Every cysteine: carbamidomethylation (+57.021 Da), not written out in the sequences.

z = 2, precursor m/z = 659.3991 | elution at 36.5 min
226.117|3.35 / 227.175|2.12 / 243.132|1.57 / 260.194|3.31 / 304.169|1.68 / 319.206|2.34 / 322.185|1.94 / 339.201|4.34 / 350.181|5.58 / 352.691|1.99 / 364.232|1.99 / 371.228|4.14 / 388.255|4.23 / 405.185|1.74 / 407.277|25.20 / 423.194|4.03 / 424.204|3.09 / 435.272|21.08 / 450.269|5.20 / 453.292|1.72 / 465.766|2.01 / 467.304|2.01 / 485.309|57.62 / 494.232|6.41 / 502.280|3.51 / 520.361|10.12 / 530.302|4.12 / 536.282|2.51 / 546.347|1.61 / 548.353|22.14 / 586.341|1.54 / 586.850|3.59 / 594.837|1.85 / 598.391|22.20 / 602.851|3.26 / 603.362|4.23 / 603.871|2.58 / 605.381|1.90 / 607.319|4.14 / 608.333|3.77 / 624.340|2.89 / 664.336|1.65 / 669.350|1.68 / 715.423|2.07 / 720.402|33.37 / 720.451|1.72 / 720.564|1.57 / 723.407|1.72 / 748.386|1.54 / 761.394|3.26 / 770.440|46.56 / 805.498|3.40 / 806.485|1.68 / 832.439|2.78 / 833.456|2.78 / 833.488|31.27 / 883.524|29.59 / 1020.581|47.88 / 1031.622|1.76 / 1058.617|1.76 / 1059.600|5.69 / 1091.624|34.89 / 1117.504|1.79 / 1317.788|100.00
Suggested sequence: LLAHIGDIPQLK
Probability correct: 99%
Alternatives: none close
Theoretical neutral mass: 1316.7816 Da
Error: +1.5 ppm
Protein: DNA polymerase I (polA, A0A0H3CCK5)
Position in protein: 744-755
Neutral mass: 1316.784 Da
Annotation: 260.194 y2, 388.255 y3, 485.309 y4, 598.391 y5, 770.440 y7, 883.524 y8, 1020.581 y9, 1091.624 y10, 602.851 y11²⁺, 227.175 b2, 435.272 b4, 548.353 b5, 605.381 b6, 720.402 b7, 833.488 b8, 465.766 b9²⁺, 586.341 b11²⁺, 371.228 y3-NH3, 502.280 y9-NH3²⁺, 407.277 a4, 520.361 a5, 805.498 a8, 1317.788 p, 226.117 internal PQ, 322.185 internal LAH, 339.201 internal IPQ

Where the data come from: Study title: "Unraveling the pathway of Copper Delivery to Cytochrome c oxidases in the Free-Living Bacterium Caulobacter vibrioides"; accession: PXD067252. Source species: Caulobacter vibrioides NA1000. Protease: trypsin. Acquisition instrument: timsTOF Pro.